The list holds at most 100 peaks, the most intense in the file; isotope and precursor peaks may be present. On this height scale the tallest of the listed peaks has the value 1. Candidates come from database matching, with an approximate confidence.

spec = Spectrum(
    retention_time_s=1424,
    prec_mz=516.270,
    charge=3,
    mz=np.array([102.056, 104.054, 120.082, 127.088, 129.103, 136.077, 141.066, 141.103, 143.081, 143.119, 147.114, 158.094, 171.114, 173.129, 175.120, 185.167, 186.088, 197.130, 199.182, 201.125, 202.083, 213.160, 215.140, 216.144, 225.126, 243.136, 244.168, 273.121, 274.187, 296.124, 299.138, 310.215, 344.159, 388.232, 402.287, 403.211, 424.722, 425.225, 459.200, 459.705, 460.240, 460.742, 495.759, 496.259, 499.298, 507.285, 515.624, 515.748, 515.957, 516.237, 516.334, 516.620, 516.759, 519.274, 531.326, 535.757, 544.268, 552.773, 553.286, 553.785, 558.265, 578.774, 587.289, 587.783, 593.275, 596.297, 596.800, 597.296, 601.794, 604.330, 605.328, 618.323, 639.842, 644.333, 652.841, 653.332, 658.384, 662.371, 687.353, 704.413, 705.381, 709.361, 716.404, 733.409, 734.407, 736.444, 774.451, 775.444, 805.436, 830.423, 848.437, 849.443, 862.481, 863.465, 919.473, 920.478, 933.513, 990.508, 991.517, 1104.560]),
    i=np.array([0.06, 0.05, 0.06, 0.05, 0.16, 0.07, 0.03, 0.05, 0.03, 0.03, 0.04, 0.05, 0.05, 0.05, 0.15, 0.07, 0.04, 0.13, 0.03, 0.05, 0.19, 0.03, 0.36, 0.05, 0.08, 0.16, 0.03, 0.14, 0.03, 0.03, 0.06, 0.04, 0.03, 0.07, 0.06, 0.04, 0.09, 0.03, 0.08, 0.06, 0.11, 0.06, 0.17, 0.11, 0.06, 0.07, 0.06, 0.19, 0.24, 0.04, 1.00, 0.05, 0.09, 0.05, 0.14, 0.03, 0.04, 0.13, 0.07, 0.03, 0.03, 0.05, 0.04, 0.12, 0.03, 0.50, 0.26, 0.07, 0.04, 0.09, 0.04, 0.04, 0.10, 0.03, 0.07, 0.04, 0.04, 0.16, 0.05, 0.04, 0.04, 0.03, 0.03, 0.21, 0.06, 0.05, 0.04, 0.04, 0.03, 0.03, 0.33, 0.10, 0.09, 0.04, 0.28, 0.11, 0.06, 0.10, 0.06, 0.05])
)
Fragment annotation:
  596.297 y11++
  215.140 a2
  848.437 y7
  919.473 y8
  596.800 y11++ isotope
  733.409 y6
  202.083 internal SN
  495.759 y9++
  662.371 y5
  243.136 b2
  175.120 y1
  531.326 y4
  273.121 internal SNA
  587.783 y11-NH3++
  496.259 y9++ isotope
  460.240 y8++
  920.478 y8 isotope
  990.508 y9
  849.443 y7 isotope
  424.722 y7++
  225.126 b2-H2O
  597.296 y11++ 2nd isotope
  652.841 y12++
  102.056 a1
  402.287 y3
  991.517 y9 isotope
  734.407 y6 isotope
  460.742 y8++ isotope
  173.129 internal IS-CO
  201.125 internal IS
  1104.560 y10
  104.054 Imm-M
  216.144 a2 isotope
  158.094 y1-NH3
  587.289 y11-H2O++
  544.268 y10-NH3++
  186.088 internal NA
  830.423 y7-H2O
  644.333 y12-NH3++
  344.159 internal SNAA
  274.187 y2
  143.081 internal AA
  425.225 y7++ isotope
Best match: ELISNAADAMEKVR
Conf.: near certain
Mods: none | Formula: C64H111N19O23S | Share of listed intensity explained: 53% | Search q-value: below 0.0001 | Protein: Chaperone protein HtpG (htpG, A0A8S0XBU3) | Residues: 35-48 | Residues whose order the peaks leave open: E1-L2

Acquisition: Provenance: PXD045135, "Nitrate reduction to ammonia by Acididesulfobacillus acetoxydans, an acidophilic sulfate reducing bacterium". The sample derives from Acididesulfobacillus acetoxydans. Conditions of this sample: strain: DSM 29876; material: cells; medium: anoxic basal medium with glycerol and yeast extract; time: mid-exponential phase; treatment: nitrate as electron acceptor (20 mM nitrate). The protease used was trypsin. Mass spectrometer: Orbitrap Exploris 480. Fragmentation method: HCD.